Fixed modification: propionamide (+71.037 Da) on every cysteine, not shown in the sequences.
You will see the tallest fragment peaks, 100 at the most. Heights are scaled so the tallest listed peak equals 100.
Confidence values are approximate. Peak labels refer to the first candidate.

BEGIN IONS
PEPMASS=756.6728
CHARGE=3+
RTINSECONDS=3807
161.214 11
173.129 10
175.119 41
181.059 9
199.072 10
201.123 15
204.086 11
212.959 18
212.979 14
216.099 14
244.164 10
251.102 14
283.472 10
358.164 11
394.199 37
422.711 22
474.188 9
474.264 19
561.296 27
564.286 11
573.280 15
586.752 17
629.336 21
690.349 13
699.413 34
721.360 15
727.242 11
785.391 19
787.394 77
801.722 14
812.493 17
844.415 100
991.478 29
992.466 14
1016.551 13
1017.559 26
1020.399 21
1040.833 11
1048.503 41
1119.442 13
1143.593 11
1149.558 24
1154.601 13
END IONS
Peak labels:
mz,ion
175.12,y1
474.26,y4
561.30,y5
690.35,y6
787.39,y7
394.20,y7++
844.42,y8
422.71,y8++
991.48,y9
1048.50,y10
1149.56,y11
474.19,b5
1020.40,b10
1119.44,b11
173.13,int. VT-CO
201.12,int. VT
Suggested sequence: SGDDVNM[+15.9949]DIGVTGFGPESAIDR
Estimated confidence: secure, 99%
Other candidates: nothing close
Modifications: oxidation on M7 | Molecular formula: C93H146N26O38S | Theoretical neutral mass: 2267.0012 Da | Error: -2.0 ppm | Intensity explained: 56% | Bonds covered: 11 of 21 | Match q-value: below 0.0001 | Species: Bos taurus | Residues the ladder does not order: S1-V5, N6-G10, A19-D21

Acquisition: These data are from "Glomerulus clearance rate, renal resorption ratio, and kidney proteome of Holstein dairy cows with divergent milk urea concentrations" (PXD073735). The sample was taken from Bos taurus. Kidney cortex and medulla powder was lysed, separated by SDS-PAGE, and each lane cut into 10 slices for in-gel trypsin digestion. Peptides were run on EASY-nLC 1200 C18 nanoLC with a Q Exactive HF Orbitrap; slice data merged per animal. Recorded for this sample: strain: German Holstein; material: kidney cortex and medulla; medium: total mixed ration, 15% crude protein. Protein digestion was performed with trypsin. The spectra were recorded on Q Exactive HF.